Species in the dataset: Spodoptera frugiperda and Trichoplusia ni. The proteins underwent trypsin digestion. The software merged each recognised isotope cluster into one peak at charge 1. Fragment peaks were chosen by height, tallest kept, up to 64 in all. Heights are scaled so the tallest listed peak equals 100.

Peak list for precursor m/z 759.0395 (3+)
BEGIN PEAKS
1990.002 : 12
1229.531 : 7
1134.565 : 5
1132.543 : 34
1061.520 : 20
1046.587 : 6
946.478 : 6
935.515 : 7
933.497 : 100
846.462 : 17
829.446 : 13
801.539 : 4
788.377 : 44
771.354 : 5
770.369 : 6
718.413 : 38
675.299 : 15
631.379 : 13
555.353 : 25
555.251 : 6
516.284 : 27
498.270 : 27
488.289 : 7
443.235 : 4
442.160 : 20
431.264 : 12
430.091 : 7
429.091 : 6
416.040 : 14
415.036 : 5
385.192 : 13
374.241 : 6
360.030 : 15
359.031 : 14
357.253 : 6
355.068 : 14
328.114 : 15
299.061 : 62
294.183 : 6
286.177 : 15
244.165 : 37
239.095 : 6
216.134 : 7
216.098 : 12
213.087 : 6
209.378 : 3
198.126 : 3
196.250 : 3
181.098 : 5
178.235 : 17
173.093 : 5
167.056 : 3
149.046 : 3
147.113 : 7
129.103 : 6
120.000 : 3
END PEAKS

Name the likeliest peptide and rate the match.
TNSKDEIPDDNISQSSLGGGIK, probability 99%

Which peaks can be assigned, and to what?
y1-H2O 129.103; y1 147.113; b2 216.098; y5^2 216.134; internal PDD 328.114; y4 374.241; y5 431.264; internal PDDN 442.160; y7 631.379; b6 675.299; y8 718.413; b7-H2O 770.369; b7-NH3 771.354; b7 788.377; y9-NH3 829.446; y9 846.462; y10 933.497; y11 1046.587; b11 1229.531

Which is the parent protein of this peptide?
Anillin-like isoform X1 (LOC113494262, A0A7E5VJE7, Trichoplusia ni), residues 570 to 591.

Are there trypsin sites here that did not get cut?
It contains 1, located after K4.

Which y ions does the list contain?
y1, y4, y5, y7, y8, y9, y10 and y11.